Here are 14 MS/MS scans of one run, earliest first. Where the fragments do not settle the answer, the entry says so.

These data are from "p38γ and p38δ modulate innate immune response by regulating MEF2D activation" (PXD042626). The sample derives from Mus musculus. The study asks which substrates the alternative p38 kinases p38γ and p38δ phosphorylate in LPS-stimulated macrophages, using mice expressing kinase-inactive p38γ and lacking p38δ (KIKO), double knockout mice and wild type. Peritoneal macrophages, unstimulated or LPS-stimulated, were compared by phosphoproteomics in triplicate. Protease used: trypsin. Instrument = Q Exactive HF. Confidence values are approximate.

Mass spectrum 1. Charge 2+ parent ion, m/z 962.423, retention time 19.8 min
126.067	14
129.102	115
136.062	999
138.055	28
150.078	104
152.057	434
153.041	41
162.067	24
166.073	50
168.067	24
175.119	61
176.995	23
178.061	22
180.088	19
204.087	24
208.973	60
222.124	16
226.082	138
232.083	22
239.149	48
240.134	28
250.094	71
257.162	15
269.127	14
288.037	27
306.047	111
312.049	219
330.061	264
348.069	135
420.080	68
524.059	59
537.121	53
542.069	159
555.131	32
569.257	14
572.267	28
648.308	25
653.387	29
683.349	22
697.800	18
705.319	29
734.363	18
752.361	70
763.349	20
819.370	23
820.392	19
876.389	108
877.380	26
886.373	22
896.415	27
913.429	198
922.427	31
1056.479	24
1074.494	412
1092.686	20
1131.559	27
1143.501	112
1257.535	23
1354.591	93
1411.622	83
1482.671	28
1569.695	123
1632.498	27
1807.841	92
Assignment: KQSAGPNS(+79.97)PTGGGGGGGSGGTR - confident
Share of listed intensity explained: 25%
Ions assigned: 175.12 (y1+), 239.15 (b2-H2O+), 240.13 (b2-NH3+), 257.16 (b2+), 269.13 (int. GPN), 572.27 (y15-H3PO4++), 648.31 (y8+), 683.35 (b7+), 752.36 (b8-H3PO4+), 819.37 (y11+), 876.39 (y12+), 913.43 (precursor-H3PO4++), 1056.48 (y14-H2O+), 1074.49 (y14+), 1411.62 (y18-H3PO4+), 1482.67 (y19-H3PO4+), 1569.70 (y20-H3PO4+)

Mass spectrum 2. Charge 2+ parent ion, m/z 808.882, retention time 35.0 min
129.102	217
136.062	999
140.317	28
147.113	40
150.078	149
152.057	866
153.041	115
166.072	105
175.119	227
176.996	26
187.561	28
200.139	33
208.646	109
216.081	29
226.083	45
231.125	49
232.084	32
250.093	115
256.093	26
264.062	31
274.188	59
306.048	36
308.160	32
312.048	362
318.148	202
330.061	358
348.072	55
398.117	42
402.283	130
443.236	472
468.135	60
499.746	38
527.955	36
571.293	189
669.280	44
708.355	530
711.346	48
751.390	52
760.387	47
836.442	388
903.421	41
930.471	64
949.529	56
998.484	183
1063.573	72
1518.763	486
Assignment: VGST(+79.97)ENIKHQPGGGR - tentative; VGS(+79.97)TENIKHQPGGGR - tentative
The site of the modification is ambiguous.
Ions assigned for the first candidate: 129.10 (a2+), 175.12 (y1+), 443.24 (y5+), 571.29 (y6+), 708.36 (y7+), 836.44 (y8+), 949.53 (y9+), 1063.57 (y10+)

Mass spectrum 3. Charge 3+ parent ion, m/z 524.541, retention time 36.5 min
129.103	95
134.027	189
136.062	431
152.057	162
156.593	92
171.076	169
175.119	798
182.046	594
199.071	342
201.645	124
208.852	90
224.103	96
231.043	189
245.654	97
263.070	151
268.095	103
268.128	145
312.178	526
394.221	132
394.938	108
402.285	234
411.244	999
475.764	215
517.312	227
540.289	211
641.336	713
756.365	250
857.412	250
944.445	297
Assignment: DM(+15.99)S(+79.97)PTSTDTEVHR - fairly confident
Share of listed intensity explained: 59%
Ions assigned: 156.59 (y2++), 175.12 (y1+), 199.07 (b2-CH4SO+), 263.07 (b2+), 312.18 (y2+), 394.22 (y3-NH3+), 411.24 (y3+), 540.29 (y4+), 641.34 (y5+), 756.37 (y6+), 857.41 (y7+), 944.45 (y8+)

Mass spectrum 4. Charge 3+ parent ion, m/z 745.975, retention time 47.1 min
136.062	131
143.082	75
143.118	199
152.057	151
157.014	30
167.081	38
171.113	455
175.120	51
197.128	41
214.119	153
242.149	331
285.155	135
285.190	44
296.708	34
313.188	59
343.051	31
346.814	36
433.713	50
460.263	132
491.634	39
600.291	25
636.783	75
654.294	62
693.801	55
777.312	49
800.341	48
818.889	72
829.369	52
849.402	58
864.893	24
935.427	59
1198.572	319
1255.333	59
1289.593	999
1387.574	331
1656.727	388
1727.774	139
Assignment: VAAAAGSGPS(+79.97)PPC(+57.02)S(+79.97)PGHDRER - leaning; VAAAAGS(+79.97)GPS(+79.97)PPC(+57.02)SPGHDRER - doubtful; VAAAAGS(+79.97)GPSPPC(+57.02)S(+79.97)PGHDRER - doubtful
The site of the modification is ambiguous.
Ions assigned for the first candidate: 143.08 (int. AA), 143.12 (a2+), 171.11 (b2+), 175.12 (y1+), 214.12 (int. AAA), 242.15 (b3+), 285.16 (int. AAAA), 285.19 (a4+), 313.19 (b4+), 433.71 (y7++), 460.26 (y3+), 777.31 (y13-H3PO4++), 849.40 (y7-NH3+), 1289.59 (y11-H3PO4+), 1387.57 (y11+)

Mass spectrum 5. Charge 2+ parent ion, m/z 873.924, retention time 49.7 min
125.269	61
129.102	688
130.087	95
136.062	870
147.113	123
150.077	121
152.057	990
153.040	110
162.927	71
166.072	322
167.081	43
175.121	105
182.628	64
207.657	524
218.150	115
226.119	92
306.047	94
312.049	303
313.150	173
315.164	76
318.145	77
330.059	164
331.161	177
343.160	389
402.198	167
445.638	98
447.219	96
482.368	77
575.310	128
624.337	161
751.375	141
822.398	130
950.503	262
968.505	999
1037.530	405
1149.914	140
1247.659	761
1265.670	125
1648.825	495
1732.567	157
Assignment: SKDAPIS(+79.97)PPAQKNDAK - confident
Share of listed intensity explained: 36%
Ions assigned: 129.10 (y1-H2O+), 130.09 (y1-NH3+), 147.11 (y1+), 218.15 (y2+), 313.15 (b3-H2O+), 315.16 (y3-H2O+), 331.16 (b3+), 402.20 (b4+), 447.22 (y4+), 575.31 (y5+), 624.34 (y12-H3PO4++), 950.50 (y9-H2O+), 968.51 (y9+), 1037.53 (y10-H3PO4+)

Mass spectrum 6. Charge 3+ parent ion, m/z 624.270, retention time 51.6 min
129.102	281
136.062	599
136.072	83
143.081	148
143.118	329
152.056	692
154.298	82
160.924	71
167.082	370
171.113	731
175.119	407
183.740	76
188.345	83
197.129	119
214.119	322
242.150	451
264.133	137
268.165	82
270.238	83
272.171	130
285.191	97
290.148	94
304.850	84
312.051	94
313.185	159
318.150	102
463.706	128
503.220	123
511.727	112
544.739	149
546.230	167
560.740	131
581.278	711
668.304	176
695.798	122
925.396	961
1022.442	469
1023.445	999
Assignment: VAAAAGSGPS(+79.97)PPC(+57.02)SPGHDR - fairly confident; VAAAAGS(+79.97)GPSPPC(+57.02)SPGHDR - doubtful
The site of the modification is ambiguous.
Share of listed intensity explained: 53%
Ions assigned for the first candidate: 143.08 (int. AA), 143.12 (a2+), 171.11 (b2+), 175.12 (y1+), 214.12 (int. AAA), 242.15 (b3+), 285.19 (a4+), 290.15 (y2+), 313.19 (b4+), 511.73 (y9++), 546.23 (y10-H3PO4++), 581.28 (y5+), 668.30 (y6+), 925.40 (y8+), 1022.44 (y9+)

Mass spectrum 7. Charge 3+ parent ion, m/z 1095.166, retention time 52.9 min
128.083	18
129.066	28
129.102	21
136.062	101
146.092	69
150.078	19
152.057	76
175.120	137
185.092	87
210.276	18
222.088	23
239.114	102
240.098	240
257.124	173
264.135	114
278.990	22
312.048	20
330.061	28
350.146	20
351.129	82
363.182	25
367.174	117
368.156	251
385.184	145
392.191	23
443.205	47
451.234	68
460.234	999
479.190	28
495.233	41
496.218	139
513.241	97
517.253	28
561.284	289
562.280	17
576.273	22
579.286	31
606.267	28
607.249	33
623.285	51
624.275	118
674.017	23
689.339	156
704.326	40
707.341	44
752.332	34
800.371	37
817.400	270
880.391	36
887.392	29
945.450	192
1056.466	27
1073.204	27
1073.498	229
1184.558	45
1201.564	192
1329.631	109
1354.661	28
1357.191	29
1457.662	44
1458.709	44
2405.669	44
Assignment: SPS(+79.97)PPQQQQQQQQQQQQQQQQQTPGMR - fairly confident
Share of listed intensity explained: 59%
Ions assigned: 175.12 (y1+), 185.09 (b2+), 257.12 (int. QQ), 363.18 (y3+), 385.18 (int. QQQ), 443.21 (y4-NH3+), 460.23 (y4+), 513.24 (int. QQQQ), 561.28 (y5+), 576.27 (b6-H3PO4+), 579.29 (int. PPQQQ), 689.34 (y6+), 704.33 (b7-H3PO4+), 800.37 (y7-NH3+), 817.40 (y7+), 945.45 (y8+), 1073.50 (y9+), 1184.56 (y10-NH3+), 1201.56 (y10+), 1329.63 (y11+), 1457.66 (y12+)

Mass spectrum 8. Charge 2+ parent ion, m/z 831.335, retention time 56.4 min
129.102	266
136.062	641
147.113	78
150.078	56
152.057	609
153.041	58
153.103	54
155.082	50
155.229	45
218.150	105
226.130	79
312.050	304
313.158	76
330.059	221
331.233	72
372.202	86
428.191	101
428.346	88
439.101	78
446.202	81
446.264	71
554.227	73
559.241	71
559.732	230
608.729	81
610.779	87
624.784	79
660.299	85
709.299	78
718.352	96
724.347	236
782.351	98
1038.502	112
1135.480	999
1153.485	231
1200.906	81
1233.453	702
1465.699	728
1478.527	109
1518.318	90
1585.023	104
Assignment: RSSDGS(+79.97)LS(+79.97)HEDLAK - tentative; RSS(+79.97)DGSLS(+79.97)HEDLAK - doubtful; RS(+79.97)SDGSLS(+79.97)HEDLAK - doubtful
The site of the modification is ambiguous.
Ions assigned for the first candidate: 129.10 (y1-H2O+), 147.11 (y1+), 218.15 (y2+), 226.13 (b2-H2O+), 313.16 (b3-H2O+), 331.23 (y3+), 428.19 (b4-H2O+), 446.20 (b4+), 446.26 (y4+), 608.73 (y10++), 709.30 (b13-H3PO4++), 782.35 (precursor-H3PO4++), 1233.45 (b11-H3PO4+)

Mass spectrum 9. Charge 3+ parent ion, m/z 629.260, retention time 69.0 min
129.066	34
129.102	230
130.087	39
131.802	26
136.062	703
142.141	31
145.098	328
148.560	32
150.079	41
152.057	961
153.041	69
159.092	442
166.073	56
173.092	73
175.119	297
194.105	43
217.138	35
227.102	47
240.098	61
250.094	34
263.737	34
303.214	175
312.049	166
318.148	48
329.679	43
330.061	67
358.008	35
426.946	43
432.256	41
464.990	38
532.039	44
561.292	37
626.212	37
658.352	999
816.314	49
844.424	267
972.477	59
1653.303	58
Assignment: TAS(+79.97)DSDEQQWPEEKR - tentative; TASDS(+79.97)DEQQWPEEKR - doubtful
The site of the modification is ambiguous.
Ions assigned for the first candidate: 145.10 (a2+), 159.09 (imm. W), 173.09 (b2+), 175.12 (y1+), 227.10 (int. PE), 303.21 (y2+), 329.68 (y5++), 432.26 (y3+), 561.29 (y4+), 658.35 (y5+), 844.42 (y6+), 972.48 (y7+)

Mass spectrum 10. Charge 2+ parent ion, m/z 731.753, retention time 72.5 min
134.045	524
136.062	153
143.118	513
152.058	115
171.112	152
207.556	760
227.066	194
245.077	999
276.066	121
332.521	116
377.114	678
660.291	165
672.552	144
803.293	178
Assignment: AVTC(+57.02)DIS(+79.97)EDEED - leaning; AVT(+79.97)C(+57.02)DISEDEED - doubtful
The site of the modification is ambiguous.
Ions assigned for the first candidate: 134.05 (y1+), 143.12 (a2+), 171.11 (b2+), 245.08 (y2-H2O+), 276.07 (int. C(+57.02)D), 377.11 (int. TC(+57.02)D), 660.29 (b6+)

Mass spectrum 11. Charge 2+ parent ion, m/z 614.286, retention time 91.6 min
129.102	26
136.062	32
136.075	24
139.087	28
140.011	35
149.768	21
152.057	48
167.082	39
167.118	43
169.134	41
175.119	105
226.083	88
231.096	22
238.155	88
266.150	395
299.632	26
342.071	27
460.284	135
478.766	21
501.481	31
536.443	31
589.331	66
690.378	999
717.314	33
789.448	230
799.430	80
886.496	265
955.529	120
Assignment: SSS(+79.97)PVTELTAR - fairly confident; SS(+79.97)SPVTELTAR - doubtful
The site of the modification is ambiguous.
Share of listed intensity explained: 64%
Ions assigned for the first candidate: 175.12 (y1+), 231.10 (int. TE), 342.07 (b3+), 460.28 (y4+), 589.33 (y5+), 690.38 (y6+), 789.45 (y7+), 886.50 (y8+), 955.53 (y9-H3PO4+)

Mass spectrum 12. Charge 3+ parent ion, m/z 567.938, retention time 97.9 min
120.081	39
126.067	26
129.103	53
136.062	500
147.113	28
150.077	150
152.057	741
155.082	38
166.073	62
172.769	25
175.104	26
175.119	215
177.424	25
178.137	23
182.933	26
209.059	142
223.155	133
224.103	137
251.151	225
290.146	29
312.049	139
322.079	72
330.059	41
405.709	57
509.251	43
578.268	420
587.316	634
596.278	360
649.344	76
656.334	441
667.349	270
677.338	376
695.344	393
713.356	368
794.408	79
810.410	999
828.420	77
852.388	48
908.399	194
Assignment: HLGGSGSVVPGS(+79.97)PSLDR - confident
Share of listed intensity explained: 69%
Ions assigned: 155.08 (int. PG), 175.12 (y1+), 223.16 (a2+), 251.15 (b2+), 290.15 (y2+), 322.08 (int. PGS(+79.97)), 405.71 (y8-H3PO4++), 509.25 (b6+), 578.27 (b7-H2O+), 587.32 (y5+), 596.28 (b7+), 656.33 (y6-H3PO4+), 667.35 (a8+), 677.34 (b8-H2O+), 695.34 (b8+), 713.36 (y7-H3PO4+), 794.41 (b9+), 810.41 (y8-H3PO4+), 908.40 (y8+)

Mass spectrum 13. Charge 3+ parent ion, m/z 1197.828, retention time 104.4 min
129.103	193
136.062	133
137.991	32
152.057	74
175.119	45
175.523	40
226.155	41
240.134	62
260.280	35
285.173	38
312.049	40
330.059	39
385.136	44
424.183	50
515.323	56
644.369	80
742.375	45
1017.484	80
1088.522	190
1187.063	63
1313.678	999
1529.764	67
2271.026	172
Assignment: (-17.03)-QKS(+79.97)DAEEDGVTGS(+79.97)QDEEDSKPKAEEDEILNR - doubtful; (-17.03)-QKS(+79.97)DAEEDGVTGSQDEEDS(+79.97)KPKAEEDEILNR - doubtful; (-17.03)-QKSDAEEDGVT(+79.97)GS(+79.97)QDEEDSKPKAEEDEILNR - doubtful; (-17.03)-QKS(+79.97)DAEEDGVT(+79.97)GSQDEEDSKPKAEEDEILNR - doubtful
The site of the modification is ambiguous.
Ions assigned for the first candidate: 175.12 (y1+), 226.16 (int. KP), 240.13 (b2+), 424.18 (b4-H3PO4+), 515.32 (y4+), 644.37 (y5+), 742.38 (y6-NH3+), 1017.48 (y8+), 1088.52 (y9+), 1313.68 (y11+), 2271.03 (y20-H3PO4+)

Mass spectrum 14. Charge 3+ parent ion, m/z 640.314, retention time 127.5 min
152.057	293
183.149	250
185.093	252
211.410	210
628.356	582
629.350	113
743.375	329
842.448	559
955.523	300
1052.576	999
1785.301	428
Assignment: ETNLES(+79.97)LPLVDTHSKR - tentative; ET(+79.97)NLESLPLVDTHSKR - tentative
The site of the modification is ambiguous.
Ions assigned for the first candidate: 628.36 (y5+), 743.38 (y6+), 842.45 (y7+), 955.52 (y8+), 1052.58 (y9+)